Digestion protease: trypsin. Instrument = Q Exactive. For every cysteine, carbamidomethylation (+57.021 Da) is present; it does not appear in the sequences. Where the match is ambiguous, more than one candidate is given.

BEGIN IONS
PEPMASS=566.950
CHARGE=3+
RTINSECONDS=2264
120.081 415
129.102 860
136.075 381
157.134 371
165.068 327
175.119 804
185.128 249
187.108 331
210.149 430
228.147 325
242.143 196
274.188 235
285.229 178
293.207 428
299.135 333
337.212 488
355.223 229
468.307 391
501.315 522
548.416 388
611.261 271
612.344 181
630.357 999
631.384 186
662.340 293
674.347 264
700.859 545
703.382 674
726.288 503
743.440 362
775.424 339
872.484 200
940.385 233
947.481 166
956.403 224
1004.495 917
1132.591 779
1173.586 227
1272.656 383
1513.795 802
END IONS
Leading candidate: SKYM[Oxidation]TAEEIENIVR, probability 90%
Calculated mass: 1697.8294 Da; Bond coverage: 6 of 13; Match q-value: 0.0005; Observed mass: 1697.828 Da; Order not shown by the fragments: S1-E7, N11-I12
Fragment annotation: 175.119 = y(1); 274.188 = y(2); 501.315 = y(4); 630.357 = y(5); 743.440 = y(6); 872.484 = y(7); 956.403 = b(8); 612.344 = y(5)-H2O; 136.075 = Imm-Y